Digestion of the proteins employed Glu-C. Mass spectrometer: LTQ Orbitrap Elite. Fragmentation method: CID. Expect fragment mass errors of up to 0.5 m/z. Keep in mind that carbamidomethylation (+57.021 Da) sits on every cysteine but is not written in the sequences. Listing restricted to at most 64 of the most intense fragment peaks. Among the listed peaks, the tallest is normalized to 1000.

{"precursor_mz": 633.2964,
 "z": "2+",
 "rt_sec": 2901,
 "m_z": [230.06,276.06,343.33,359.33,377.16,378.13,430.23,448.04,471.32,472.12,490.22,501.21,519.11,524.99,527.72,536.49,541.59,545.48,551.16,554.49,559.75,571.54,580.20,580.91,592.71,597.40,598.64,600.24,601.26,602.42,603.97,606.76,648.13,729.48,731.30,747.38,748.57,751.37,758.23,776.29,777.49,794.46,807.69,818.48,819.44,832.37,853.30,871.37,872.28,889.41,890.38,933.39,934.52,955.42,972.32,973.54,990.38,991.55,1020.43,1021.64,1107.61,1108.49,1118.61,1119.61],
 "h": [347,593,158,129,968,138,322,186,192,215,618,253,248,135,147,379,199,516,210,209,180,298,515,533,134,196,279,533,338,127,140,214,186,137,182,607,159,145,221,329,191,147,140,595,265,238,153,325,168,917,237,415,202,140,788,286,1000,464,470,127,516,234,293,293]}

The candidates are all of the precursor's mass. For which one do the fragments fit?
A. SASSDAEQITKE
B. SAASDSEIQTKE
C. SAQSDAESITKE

Answer: A
The b and y ion matches total 17 for A, 12 for B and 11 for C.

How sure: 99%
Fragment annotation:
| m/z | ion |
|---|---|
| 990.38 | b_10 |
| 377.16 | y_3 |
| 889.41 | b_9 |
| 490.22 | y_4 |
| 747.38 | y_6 |
| 818.48 | y_7 |
| 276.06 | y_2 |
| 1107.61 | y_10 |
| 1020.43 | y_9 |
| 991.55 | b_10 M+1 |
| 933.39 | y_8 |
| 776.29 | b_8 |
| 871.37 | b_9-H2O |
| 430.23 | b_5-H2O |
| 1118.61 | b_11 |
| 819.44 | y_7 M+1 |
| 501.21 | b_6-H2O |
| 519.11 | b_6 |
| 890.38 | b_9 M+1 |
| 1108.49 | y_10 M+1 |
| 758.23 | b_8-H2O |
| 554.49 | y_10(2+) |
| 934.52 | y_8 M+1 |
| 777.49 | b_8 M+1 |
| 448.04 | b_5 |
| 648.13 | b_7 |
| 559.75 | b_11(2+) |
| 872.28 | b_9-H2O M+1 |
| 748.57 | y_6 M+1 |
| 378.13 | y_3 M+1 |